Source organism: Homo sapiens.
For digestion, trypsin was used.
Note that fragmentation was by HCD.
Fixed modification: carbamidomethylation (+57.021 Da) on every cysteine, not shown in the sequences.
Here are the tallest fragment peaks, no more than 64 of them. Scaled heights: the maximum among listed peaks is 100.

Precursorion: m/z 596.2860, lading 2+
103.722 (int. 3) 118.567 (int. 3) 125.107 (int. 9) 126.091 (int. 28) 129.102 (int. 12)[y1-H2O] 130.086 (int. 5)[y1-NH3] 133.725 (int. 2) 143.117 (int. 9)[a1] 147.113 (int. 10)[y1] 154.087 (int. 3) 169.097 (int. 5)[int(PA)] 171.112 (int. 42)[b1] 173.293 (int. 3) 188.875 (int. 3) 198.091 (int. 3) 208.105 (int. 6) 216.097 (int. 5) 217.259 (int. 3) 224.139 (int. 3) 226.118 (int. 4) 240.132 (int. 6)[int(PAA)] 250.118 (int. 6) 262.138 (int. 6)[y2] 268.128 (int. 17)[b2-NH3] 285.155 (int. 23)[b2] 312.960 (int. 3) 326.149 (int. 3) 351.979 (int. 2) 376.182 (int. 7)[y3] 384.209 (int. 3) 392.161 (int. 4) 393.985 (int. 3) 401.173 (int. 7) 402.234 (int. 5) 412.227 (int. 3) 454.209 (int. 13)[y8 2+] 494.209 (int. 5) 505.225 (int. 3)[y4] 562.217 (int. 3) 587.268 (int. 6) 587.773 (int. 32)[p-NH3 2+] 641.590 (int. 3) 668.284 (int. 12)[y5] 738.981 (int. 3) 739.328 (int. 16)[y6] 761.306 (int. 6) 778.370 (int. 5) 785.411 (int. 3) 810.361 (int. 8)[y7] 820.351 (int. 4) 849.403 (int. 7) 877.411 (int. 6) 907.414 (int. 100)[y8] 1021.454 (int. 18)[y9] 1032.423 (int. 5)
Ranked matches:
* [Acetyl]-KNPAAYENDK (99%)
Elemental formula: C51H78N14O19; Theoretical neutral mass: 1190.5568 Da; Precursor error: +0.6 ppm; Observed mass: 1190.557 Da; Stretches of unproven order: none